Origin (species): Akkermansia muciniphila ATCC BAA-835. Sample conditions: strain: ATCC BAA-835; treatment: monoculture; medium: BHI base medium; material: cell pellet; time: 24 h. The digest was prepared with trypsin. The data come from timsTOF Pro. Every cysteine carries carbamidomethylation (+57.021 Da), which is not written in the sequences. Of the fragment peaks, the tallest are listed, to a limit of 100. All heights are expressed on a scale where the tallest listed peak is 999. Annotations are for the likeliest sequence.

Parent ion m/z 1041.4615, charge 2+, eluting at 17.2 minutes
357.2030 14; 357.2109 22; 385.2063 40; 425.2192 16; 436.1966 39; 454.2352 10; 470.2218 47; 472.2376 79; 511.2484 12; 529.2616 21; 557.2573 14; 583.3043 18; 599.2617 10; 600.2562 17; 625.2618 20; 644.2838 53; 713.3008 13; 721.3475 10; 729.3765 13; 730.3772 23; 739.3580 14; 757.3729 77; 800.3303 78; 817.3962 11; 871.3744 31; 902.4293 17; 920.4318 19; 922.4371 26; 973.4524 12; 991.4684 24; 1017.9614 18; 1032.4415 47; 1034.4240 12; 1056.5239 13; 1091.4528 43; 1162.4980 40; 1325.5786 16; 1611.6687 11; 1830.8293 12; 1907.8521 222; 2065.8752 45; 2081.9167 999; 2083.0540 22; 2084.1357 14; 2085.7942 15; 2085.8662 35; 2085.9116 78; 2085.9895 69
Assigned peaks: {"357.21": "a(4)+", "385.21": "b(4)+", "436.20": "y(3)+", "454.24": "b(5)-H2O+", "470.22": "int(PLSGD)", "472.24": "b(5)+", "511.25": "b(6)-H2O+", "529.26": "b(6)+", "583.30": "int(PLSGDI)", "599.26": "y(4)+", "644.28": "b(7)+", "713.30": "y(5)+", "729.38": "a(8)+", "739.36": "b(8)-H2O+", "757.37": "b(8)+", "800.33": "y(6)+", "871.37": "y(7)+", "902.43": "b(9)-H2O+", "920.43": "b(9)+", "973.45": "b(10)-H2O+", "991.47": "b(10)+", "1032.44": "parent-H2O++", "1034.42": "y(8)+", "1091.45": "y(9)+", "1162.50": "y(10)+", "1907.85": "y(17)+", "2081.92": "parent+"}
First choice: SSPLSGDIYAGYASNYTCR
Posterior probability: 99%
Mods: only the fixed ones | Elemental formula: C89H132N24O32S | Explained intensity: 80% | Backbone bonds with an ion: 14 of 18 | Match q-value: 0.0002 | Protein match: Uncharacterized protein (Amuc_0435, B2UNG1) | Protein positions: 41-59 | Species: Akkermansia muciniphila | Precursor neutral mass: 2080.908 Da